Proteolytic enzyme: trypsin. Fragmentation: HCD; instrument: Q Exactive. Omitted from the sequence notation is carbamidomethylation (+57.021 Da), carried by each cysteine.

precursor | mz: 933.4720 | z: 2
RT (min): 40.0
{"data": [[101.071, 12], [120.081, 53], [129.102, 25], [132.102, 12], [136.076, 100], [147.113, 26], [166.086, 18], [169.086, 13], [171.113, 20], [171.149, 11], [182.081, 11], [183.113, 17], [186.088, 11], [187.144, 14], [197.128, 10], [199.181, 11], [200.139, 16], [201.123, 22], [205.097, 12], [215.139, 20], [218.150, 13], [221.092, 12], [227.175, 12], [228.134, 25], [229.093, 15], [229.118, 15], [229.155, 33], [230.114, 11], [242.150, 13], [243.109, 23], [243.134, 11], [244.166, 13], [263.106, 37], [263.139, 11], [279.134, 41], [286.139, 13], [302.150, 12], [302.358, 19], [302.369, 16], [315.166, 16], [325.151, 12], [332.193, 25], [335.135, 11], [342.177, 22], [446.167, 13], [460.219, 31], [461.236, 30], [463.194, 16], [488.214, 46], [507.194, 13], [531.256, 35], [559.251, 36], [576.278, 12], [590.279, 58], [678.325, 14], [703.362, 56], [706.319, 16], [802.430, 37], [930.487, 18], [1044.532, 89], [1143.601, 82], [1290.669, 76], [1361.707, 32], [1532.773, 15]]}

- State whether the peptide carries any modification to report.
  No, nothing to report.

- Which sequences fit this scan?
  #1 IGYGNAFVNQVIEENAK (99%)

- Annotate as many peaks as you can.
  {"136.08": "immonium Y", "1044.53": "y9", "1143.60": "y10", "1290.67": "y11", "590.28": "y5", "703.36": "y6", "120.08": "immonium F", "488.21": "b5-NH3", "802.43": "y7", "559.25": "b6-NH3", "1361.71": "y12", "461.24": "y4", "147.11": "y1", "332.19": "y3", "228.13": "int QV", "129.10": "y1-H2O", "243.11": "int NQ", "201.12": "y2-NH3", "342.18": "int VNQ", "215.14": "int IE-CO", "171.11": "b2", "930.49": "y8", "315.17": "y3-NH3", "200.14": "y2-H2O", "706.32": "b7-NH3", "1532.77": "y14", "218.15": "y2", "101.07": "immonium Q", "221.09": "int GY", "576.28": "b6", "243.13": "int IE", "186.09": "int NA", "335.14": "int YGN"}

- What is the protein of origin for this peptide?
  2,3,4,5-tetrahydropyridine-2,6-carboxylate N-succinyltransferase (NCTC12000_02366, A0A378KF00), residues 214 to 230; number of other genes with the same peptide: 1.

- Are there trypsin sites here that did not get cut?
  No.

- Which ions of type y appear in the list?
  y1, y2, y3, y4, y5, y6, y7, y8, y9, y10, y11, y12 and y14.

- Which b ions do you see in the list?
  b2 and b6.